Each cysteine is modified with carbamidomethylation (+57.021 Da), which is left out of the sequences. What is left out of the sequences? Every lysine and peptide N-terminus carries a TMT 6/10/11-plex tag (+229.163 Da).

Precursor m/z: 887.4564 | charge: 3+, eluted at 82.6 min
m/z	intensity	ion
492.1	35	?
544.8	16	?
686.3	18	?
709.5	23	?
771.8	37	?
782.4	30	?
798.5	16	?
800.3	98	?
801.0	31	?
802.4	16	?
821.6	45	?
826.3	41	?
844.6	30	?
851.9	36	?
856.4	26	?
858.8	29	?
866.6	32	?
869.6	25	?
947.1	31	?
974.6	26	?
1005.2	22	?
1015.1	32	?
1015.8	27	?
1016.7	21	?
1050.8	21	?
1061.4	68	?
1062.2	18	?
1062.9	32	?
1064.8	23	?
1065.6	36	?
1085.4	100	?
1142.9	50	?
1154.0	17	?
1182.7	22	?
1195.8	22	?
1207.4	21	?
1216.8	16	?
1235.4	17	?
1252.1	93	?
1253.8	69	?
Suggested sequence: none found
Precursor neutral mass: 2659.347 Da

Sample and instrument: Organisms in this study: Homo sapiens and Mus musculus. Recorded for this sample: material: sorted blood reticulocytes; method: TMT multiplexed, SPS-MS3 with FAIMS; fraction: BPRP fraction 11. Peptides were generated by digestion with trypsin. Fragmentation: CID. Fragments were measured at unit resolution, so match them within 0.5 m/z.